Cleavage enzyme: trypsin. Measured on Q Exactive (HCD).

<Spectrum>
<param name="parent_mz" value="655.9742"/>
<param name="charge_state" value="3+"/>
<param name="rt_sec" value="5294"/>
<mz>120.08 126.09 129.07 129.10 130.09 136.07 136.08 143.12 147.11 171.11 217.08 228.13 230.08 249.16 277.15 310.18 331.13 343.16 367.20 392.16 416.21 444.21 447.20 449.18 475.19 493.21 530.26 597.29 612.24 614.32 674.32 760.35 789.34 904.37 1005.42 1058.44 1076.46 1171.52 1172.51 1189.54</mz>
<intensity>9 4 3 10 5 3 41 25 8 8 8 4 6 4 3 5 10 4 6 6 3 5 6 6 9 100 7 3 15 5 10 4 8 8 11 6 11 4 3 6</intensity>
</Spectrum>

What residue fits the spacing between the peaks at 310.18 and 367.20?
Difference 57.02, in line with glycine (G) (residue mass 57.02).

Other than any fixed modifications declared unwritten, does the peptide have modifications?
No, none.

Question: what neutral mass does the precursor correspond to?
Taking the proton mass 1.00728 off the m/z and then multiplying by 3 gives 1964.901 Da.

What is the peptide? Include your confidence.
1. AVTDNLYIATDDGSYGYK | 99%

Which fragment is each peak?
129.10 y1-18
130.09 y1-17
136.08 imm Y
143.12 a2
147.11 y1
171.11 b2
217.08 internal TD
228.13 internal NL
230.08 internal DN
249.16 internal LY-28
277.15 internal LY
310.18 y2
331.13 internal TDN
343.16 internal DNL
367.20 y3
444.21 internal TDNL
530.26 y4
597.29 b6-17
614.32 b6
674.32 y6
760.35 b7-17
789.34 y7
904.37 y8
1005.42 y9
1058.44 y10-18
1076.46 y10
1171.52 y11-18
1172.51 y11-17
1189.54 y11

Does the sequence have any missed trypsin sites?
There are none.

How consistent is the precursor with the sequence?
Calculated m/z 655.9741 implies an error of +0.2 ppm.